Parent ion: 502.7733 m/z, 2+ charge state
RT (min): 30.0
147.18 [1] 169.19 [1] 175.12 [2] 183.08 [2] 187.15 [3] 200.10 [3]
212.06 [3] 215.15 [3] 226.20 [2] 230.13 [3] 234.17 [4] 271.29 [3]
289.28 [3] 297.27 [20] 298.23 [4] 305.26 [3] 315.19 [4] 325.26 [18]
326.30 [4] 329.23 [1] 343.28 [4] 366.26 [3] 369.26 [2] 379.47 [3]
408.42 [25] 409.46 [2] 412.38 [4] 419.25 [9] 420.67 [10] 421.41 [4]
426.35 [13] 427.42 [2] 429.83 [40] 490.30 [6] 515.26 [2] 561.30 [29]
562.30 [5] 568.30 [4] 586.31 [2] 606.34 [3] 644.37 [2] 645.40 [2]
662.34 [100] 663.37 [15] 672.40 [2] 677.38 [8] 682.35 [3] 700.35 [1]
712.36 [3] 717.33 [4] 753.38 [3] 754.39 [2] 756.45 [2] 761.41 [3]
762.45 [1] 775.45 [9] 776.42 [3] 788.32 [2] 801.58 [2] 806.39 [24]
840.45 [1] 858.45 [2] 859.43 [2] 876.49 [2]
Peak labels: y1 = 147.18, y2 = 234.17, y3 = 305.26, y4 = 419.25, y5 = 490.30, y6 = 561.30, y7 = 662.34, y8 = 775.45, b3 = 230.13, b4 = 343.28, b6 = 515.26, b7 = 586.31, b8 = 700.35, y7-H2O = 644.37, y9-NH3 = 859.43, y9-H2O^2 = 429.83, b3-H2O = 212.06, b4-H2O = 325.26, b5-H2O = 426.35, b7-H2O = 568.30, b8-H2O = 682.35, b9-H2O = 753.38, b10-H2O = 840.45, a4 = 315.19, b5-H2O M+1 = 427.42, y6 M+1 = 562.30, y7 M+1 = 663.37, y8 M+1 = 776.42
Best match: AGTITAANASK
Estimated confidence: very strong, 99%
Calculated monoisotopic mass: 1003.5298 Da
Precursor mass error: +2.2 ppm
Explained intensity: 64%
Cleavages seen: 8 of 10
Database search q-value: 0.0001
Neutral mass: 1003.532 Da

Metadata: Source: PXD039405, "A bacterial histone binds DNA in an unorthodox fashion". Conditions of this sample: organism: Bdellovibrio bacteriovorus; material: cells; extract: sucrose gradient top fraction (soluble cytosolic proteins); method: LTQ Orbitrap Velos, CID, 120 min stepped gradient. Enzyme used for proteolysis: trypsin. The data were collected using CID fragmentation. Fragment m/z values are accurate only to about 0.5.